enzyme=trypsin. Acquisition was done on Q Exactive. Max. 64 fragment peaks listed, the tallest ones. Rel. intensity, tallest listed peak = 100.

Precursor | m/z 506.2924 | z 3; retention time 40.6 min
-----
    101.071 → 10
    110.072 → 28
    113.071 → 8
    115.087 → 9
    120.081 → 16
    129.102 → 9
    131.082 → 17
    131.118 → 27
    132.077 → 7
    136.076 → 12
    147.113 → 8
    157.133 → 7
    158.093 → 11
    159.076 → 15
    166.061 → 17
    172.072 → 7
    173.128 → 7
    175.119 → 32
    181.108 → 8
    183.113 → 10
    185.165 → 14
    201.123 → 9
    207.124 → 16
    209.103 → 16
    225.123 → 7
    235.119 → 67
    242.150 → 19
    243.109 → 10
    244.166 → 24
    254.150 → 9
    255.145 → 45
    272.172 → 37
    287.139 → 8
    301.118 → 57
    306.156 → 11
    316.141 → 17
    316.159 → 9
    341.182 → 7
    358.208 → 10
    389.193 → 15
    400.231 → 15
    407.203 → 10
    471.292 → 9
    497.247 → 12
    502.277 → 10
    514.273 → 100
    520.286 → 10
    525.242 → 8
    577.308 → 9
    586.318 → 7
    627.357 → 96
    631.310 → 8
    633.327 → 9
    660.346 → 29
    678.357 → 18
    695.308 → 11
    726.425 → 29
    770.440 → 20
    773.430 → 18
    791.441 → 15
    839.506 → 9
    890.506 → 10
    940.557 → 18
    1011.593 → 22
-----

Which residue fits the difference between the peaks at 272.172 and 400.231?
Here the gap is 128.059, a match for glutamine (Q) with its residue mass of 128.059.

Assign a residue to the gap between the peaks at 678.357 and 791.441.
The match is leucine or isoleucine (L/I): gap 113.084, residue mass 113.084.

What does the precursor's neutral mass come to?
1515.855 Da [(m/z − 1.00728) × 3].

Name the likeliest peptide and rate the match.
ASLPHATIVLNQPR
Assignment confidence: 99%
Other contenders: none

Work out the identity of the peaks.
101.071 = immonium Q, 110.072 = immonium H, 131.082 = a2, 158.093 = y1-NH3, 159.076 = b2, 173.128 = int(SL-CO), 175.119 = y1, 181.108 = int(HA-CO), 183.113 = int(SL-H2O), 201.123 = int(SL), 207.124 = int(PH-CO), 209.103 = int(HA), 235.119 = int(PH), 243.109 = int(NQ), 244.166 = a3, 254.150 = b3-H2O, 255.145 = y2-NH3, 272.172 = y2, 306.156 = int(PHA), 400.231 = y3, 407.203 = int(PHAT), 497.247 = y4-NH3, 514.273 = y4, 520.286 = int(PHATI), 577.308 = b6, 627.357 = y5, 660.346 = b7-H2O, 678.357 = b7, 726.425 = y6, 773.430 = b8-H2O, 791.441 = b8, 839.506 = y7, 890.506 = b9, 940.557 = y8, 1011.593 = y9

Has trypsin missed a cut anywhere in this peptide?
None.

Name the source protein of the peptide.
Putative ATP-dependent Clp protease proteolytic subunit-like (clpR, Q9L4P4), residues 137 to 150.

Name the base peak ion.
Peak at m/z 514.273, assigned y4: the last 4 residues (NQPR), charge 1+.

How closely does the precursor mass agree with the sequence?
Error in ppm: +2.1 (calculated m/z 506.2913).